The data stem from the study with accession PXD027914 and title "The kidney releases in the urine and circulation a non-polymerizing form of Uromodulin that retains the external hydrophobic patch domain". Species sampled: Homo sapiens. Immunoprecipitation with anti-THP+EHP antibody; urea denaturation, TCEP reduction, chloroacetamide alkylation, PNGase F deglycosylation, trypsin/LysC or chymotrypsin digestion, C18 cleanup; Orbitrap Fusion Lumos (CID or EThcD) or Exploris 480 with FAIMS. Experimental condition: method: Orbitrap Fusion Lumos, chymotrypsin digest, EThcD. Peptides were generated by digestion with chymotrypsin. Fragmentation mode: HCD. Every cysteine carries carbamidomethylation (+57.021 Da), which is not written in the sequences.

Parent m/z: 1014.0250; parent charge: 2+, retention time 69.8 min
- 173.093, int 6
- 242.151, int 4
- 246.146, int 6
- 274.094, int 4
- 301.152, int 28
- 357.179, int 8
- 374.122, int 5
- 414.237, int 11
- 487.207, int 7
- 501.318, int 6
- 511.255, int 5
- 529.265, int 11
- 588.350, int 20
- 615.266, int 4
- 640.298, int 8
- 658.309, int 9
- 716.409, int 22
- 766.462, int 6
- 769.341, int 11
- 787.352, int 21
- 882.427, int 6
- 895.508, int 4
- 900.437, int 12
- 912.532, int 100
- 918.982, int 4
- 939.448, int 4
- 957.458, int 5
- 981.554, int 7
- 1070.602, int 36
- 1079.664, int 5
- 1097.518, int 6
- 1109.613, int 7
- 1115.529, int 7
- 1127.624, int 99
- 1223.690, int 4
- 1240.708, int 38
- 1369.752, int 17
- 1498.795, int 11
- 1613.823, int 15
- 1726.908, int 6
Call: TAQLDEELGGTPVQSRVVQ
P(correct): 99%
Chemical formula: C85H143N25O32
Theoretical neutral mass: 2026.0331 Da
Share of listed intensity explained: 95%
Backbone bonds with an ion: 13 of 18
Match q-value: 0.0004
Species: Homo sapiens
Neutral mass: 2026.035 Da
Cleavage: one end was not made by the enzyme
Ion assignments:
- 173.093, int 6 (b2)
- 242.151, int 4 (int(QL))
- 246.146, int 6 (y2)
- 274.094, int 4 (unassigned)
- 301.152, int 28 (b3)
- 357.179, int 8 (int(QLD))
- 374.122, int 5 (int(DEE))
- 414.237, int 11 (b4)
- 487.207, int 7 (int(LDEE))
- 501.318, int 6 (y4)
- 511.255, int 5 (b5-H2O)
- 529.265, int 11 (b5)
- 588.350, int 20 (y5)
- 615.266, int 4 (unassigned)
- 640.298, int 8 (b6-H2O)
- 658.309, int 9 (b6)
- 716.409, int 22 (y6)
- 766.462, int 6 (unassigned)
- 769.341, int 11 (b7-H2O)
- 787.352, int 21 (b7)
- 882.427, int 6 (b8-H2O)
- 895.508, int 4 (y8-NH3)
- 900.437, int 12 (b8)
- 912.532, int 100 (y8)
- 918.982, int 4 (y17-H2O 2+)
- 939.448, int 4 (b9-H2O)
- 957.458, int 5 (b9)
- 981.554, int 7 (unassigned)
- 1070.602, int 36 (y10)
- 1079.664, int 5 (unassigned)
- 1097.518, int 6 (b11-H2O)
- 1109.613, int 7 (y11-H2O)
- 1115.529, int 7 (b11)
- 1127.624, int 99 (y11)
- 1223.690, int 4 (y12-NH3)
- 1240.708, int 38 (y12)
- 1369.752, int 17 (y13)
- 1498.795, int 11 (y14)
- 1613.823, int 15 (y15)
- 1726.908, int 6 (y16)